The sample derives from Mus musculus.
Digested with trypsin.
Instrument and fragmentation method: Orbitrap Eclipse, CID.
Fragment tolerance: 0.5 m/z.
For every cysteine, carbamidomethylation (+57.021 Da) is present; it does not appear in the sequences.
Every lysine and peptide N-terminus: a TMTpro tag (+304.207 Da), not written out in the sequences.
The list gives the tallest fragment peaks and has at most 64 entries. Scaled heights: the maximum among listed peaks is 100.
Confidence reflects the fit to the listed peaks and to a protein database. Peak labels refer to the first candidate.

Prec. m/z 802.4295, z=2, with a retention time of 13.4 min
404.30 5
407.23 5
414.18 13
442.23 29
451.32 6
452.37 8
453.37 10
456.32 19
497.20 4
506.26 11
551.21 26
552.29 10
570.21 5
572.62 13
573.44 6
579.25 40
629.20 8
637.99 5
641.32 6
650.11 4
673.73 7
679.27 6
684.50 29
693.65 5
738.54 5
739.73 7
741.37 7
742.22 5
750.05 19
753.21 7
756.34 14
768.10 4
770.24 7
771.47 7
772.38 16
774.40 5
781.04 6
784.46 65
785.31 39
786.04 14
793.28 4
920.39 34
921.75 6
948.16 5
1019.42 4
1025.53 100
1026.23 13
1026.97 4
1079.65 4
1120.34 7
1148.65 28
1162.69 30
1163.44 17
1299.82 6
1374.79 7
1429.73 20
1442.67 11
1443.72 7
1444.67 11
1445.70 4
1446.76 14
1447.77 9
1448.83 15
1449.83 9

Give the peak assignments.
[(456.32, "y(4)"), (684.50, "y(6)"), (1025.53, "y(9)"), (1162.69, "y(10)"), (442.23, "b(1)"), (579.25, "b(2)"), (920.39, "b(5)"), (1019.42, "b(6)"), (1148.65, "b(7)"), (1429.73, "b(10)"), (414.18, "a(1)"), (551.21, "a(2)")]

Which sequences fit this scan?
HHPEDVEPALR
Reliability: 98%

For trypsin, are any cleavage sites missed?
No site was missed.